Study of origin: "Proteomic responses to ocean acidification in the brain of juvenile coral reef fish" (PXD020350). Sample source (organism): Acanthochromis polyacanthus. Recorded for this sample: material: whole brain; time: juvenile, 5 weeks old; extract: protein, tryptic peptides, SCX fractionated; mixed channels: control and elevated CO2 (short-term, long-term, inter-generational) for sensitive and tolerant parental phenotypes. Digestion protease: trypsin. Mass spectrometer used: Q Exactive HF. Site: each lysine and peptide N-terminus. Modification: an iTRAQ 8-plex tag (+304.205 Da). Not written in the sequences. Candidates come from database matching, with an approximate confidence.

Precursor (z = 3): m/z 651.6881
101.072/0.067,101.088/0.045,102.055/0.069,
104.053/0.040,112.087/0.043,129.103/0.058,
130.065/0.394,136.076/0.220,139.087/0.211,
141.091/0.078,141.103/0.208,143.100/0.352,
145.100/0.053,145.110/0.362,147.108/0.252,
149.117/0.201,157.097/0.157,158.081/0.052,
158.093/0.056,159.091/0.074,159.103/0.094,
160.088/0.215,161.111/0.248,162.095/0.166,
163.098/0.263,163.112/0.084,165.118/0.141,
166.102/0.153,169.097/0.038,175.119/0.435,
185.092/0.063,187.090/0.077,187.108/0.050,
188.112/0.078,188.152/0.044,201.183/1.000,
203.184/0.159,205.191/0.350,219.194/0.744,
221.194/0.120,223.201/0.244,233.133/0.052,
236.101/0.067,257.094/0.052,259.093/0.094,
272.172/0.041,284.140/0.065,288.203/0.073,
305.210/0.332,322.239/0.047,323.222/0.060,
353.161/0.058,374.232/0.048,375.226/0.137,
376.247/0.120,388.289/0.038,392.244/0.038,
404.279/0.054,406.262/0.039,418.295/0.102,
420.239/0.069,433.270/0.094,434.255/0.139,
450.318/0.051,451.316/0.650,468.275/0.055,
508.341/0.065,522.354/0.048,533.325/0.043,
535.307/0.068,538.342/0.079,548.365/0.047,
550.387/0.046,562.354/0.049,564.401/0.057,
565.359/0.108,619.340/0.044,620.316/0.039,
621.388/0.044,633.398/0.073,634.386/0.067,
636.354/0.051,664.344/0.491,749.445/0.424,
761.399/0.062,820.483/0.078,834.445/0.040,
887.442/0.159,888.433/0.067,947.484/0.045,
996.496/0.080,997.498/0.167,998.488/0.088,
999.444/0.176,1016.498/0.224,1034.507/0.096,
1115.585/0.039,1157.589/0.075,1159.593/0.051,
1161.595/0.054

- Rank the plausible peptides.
  ETEPWSVAPSNK
Estimated probability: 0.99
Runners-up: none

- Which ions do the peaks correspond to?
  immonium E: 102.055
immonium W: 159.091
whole tag: 305.210
y4++: 375.226
a1: 406.262
b1: 434.255
y1: 451.316
b2: 535.307
y2: 565.359
y3-H2O: 634.386
a3: 636.354
b3: 664.344
y4: 749.445
b4: 761.399
y5: 820.483
b5: 947.484
b6-H2O: 1016.498
b6: 1034.507

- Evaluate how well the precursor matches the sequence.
  -2.0 ppm, based on a calculated m/z of 651.6894.

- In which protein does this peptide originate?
  Aspartyl aminopeptidase (A0A3Q1FW35), residues 156 to 167; the same sequence is also encoded elsewhere (other genes: 3).

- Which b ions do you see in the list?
  b1, b2, b3, b4, b5 and b6.

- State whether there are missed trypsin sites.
  None.